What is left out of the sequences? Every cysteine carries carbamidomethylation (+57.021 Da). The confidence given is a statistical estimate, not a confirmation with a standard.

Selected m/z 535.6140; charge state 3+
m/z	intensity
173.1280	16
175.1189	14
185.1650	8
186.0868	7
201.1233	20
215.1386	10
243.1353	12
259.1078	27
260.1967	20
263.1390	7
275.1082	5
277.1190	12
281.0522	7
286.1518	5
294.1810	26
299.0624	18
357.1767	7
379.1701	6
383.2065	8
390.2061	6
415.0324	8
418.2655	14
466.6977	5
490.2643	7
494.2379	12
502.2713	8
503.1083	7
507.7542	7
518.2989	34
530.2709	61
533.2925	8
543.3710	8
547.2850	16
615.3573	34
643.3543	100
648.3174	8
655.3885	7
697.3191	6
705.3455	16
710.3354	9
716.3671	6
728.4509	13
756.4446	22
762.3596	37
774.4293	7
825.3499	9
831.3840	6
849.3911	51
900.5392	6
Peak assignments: 260.1967 y2 | 418.2655 y4 | 533.2925 y5 | 648.3174 y6 | 705.3455 y7 | 762.3596 y8 | 849.3911 y9 | 286.1518 b2 | 383.2065 b3 | 530.2709 b4 | 643.3543 b5 | 756.4446 b6 | 201.1233 y4-NH3(2+) | 831.3840 y9-H2O | 716.3671 y14-NH3(2+) | 615.3573 a5 | 215.1386 int(TL)
First choice: REPFLLSGGDDGTLK
Conf.: very strong
Modifications: none; Calculated monoisotopic mass: 1603.8206 Da; Intensity explained: 55%; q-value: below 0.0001; Order not shown by the fragments: R1-E2, G12-T13, L14-K15

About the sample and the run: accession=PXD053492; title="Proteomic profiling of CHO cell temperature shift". The sample material stems from Cricetulus griseus. The sample: strain: CHO-K1 (monoclonal antibody producing); material: cells; medium: SFM-II; treatment: temperature shift to 31 °C. For digestion, trypsin was used. Instrument = Orbitrap Eclipse; fragmentation = HCD.